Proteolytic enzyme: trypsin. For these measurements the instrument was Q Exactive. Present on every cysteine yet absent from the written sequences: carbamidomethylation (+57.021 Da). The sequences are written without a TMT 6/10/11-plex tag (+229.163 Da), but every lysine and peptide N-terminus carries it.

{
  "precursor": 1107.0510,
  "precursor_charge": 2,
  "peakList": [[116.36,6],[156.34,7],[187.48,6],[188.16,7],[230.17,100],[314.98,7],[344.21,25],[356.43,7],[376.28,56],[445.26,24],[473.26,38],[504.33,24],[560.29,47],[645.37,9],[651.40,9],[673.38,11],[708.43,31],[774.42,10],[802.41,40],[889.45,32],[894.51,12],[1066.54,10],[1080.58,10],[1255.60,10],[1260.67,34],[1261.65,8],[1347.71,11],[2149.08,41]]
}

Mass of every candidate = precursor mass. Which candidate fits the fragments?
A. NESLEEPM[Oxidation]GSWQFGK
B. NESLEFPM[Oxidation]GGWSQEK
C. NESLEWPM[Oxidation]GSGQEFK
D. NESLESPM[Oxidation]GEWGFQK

D: NESLESPM[Oxidation]GEWGFQK.

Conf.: 99%
Fragment annotation: {"230.17": "whole tag", "344.21": "b1", "376.28": "y1", "445.26": "a2", "473.26": "b2", "504.33": "y2", "560.29": "b3", "645.37": "a4", "651.40": "y3", "673.38": "b4", "708.43": "y4", "774.42": "a5", "802.41": "b5", "889.45": "b6", "894.51": "y5", "1080.58": "y7", "1255.60": "b10-CH4SO", "1260.67": "y9-CH4SO"}